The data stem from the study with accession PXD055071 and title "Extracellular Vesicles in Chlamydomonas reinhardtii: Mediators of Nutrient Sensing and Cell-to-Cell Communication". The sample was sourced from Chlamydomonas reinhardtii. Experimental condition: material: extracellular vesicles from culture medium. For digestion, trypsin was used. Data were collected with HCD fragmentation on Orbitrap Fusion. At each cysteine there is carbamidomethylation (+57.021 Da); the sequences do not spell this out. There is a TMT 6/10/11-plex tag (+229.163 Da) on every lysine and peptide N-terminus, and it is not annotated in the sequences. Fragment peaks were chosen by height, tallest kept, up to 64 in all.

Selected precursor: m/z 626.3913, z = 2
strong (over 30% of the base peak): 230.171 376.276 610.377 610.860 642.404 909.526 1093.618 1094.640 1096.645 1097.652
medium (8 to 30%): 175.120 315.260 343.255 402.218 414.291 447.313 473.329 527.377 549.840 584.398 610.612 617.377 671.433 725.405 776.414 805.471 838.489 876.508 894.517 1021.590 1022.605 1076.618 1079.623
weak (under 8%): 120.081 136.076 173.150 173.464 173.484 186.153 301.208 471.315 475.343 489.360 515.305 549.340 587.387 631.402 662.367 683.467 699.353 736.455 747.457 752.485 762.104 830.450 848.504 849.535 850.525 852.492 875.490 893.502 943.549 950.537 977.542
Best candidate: LALDYAK
How sure: 99%
PTMs: only the fixed ones
Monoisotopic mass: 1250.7640 Da
Mass error: +3.2 ppm
Share of listed intensity explained: 40%
Bonds covered: 6 of 6
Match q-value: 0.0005
Source protein: DEK-C domain-containing protein (CHLRE_12g513150v5, A8JH97)
Position in protein: 368-374
Organism: Chlamydomonas reinhardtii
Residues whose order the peaks leave open: none
Assigned peaks: immonium Y (136.076), tag ion (230.171), a1 (315.260), b1 (343.255), y1 (376.276), b2 (414.291), y2 (447.313), b3 (527.377), y3 (610.377), b4 (642.404), y4 (725.405), b5 (805.471), y5 (838.489), a6 (848.504), b6 (876.508), y6 (909.526)